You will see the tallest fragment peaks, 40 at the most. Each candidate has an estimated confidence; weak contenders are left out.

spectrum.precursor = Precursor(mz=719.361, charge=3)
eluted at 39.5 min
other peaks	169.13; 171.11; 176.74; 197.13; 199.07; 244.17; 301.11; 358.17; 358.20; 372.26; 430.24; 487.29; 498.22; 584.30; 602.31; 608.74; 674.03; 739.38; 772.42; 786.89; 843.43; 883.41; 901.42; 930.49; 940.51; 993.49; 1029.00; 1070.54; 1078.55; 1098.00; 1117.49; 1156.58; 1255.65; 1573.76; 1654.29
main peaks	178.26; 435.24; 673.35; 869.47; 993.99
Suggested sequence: VADGQISTEVSEAPVAN(deam)DKPK (99%)
Modifications: deamidation on N17
Calculated mass: 2155.0645 Da
Matched intensity: 67%
Backbone bonds with an ion: 14 of 20
Protein match: Transporter (SLC6A1, A0A2I3M859)
Stretches of unproven order: D3-Q5, S7-E9, S11-E12, P20-K21
Ion assignments:
244.17 → y2
372.26 → y3
487.29 → y4
602.31 → y5
673.35 → y6
772.42 → y7
869.47 → y8
435.24 → y8++
940.51 → y9
1156.58 → y11
1255.65 → y12
786.89 → y15++
843.43 → y16++
993.49 → y19++
1029.00 → y20++
171.11 → b2
584.30 → b6
901.42 → b9
883.41 → b9-H2O
169.13 → internal PV-CO
197.13 → internal PV
301.11 → internal DGQ
498.22 → internal PVAN(deam)D
993.99 → y19++ M+1

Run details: Proteins were subjected to digestion with trypsin. Fragmentation by HCD; spectra measured on Orbitrap Fusion Lumos.